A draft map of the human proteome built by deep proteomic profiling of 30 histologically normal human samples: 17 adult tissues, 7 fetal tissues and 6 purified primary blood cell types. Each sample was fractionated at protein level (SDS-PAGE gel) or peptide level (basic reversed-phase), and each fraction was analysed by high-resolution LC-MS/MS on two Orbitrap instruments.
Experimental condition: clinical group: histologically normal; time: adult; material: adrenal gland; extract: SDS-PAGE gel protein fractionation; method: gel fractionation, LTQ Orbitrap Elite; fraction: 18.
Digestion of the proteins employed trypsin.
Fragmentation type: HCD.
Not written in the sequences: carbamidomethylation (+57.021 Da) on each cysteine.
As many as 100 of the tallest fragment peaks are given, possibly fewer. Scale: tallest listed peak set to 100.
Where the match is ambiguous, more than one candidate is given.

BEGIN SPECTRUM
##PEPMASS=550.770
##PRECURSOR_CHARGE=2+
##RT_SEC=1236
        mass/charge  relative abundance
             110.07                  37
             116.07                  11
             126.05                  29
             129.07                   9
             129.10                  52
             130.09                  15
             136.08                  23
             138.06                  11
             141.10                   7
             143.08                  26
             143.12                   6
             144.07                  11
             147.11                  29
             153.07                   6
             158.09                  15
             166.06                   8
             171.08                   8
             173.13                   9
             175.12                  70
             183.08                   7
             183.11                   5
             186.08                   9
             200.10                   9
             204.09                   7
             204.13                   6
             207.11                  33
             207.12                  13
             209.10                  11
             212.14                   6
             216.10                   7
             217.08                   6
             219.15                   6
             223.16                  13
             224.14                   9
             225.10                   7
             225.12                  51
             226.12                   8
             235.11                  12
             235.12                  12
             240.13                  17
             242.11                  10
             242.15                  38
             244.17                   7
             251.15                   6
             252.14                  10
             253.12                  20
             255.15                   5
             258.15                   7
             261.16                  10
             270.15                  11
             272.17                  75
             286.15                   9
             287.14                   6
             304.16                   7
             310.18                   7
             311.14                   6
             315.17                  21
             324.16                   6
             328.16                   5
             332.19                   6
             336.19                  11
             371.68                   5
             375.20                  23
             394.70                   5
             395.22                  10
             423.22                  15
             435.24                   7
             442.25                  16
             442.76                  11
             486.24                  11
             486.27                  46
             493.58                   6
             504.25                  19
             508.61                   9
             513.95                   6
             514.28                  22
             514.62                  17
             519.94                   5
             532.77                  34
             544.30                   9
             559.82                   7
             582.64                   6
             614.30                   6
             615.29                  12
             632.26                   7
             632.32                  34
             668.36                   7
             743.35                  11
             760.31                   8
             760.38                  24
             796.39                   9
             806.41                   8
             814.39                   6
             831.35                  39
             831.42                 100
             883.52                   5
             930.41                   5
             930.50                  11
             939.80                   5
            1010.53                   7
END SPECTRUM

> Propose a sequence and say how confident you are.
(+42.01)-QVAQQEAER 0.99

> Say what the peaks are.
143.08 (a1) | 158.09 (y1-NH3) | 171.08 (b1) | 175.12 (y1) | 242.15 (a2) | 252.14 (b2-H2O) | 253.12 (b2-NH3) | 270.15 (b2) | 286.15 (y2-H2O) | 287.14 (y2-NH3) | 304.16 (y2) | 324.16 (b3-NH3) | 371.68 (y6-H2O^2) | 375.20 (y3) | 486.24 (y4-H2O) | 504.25 (y4)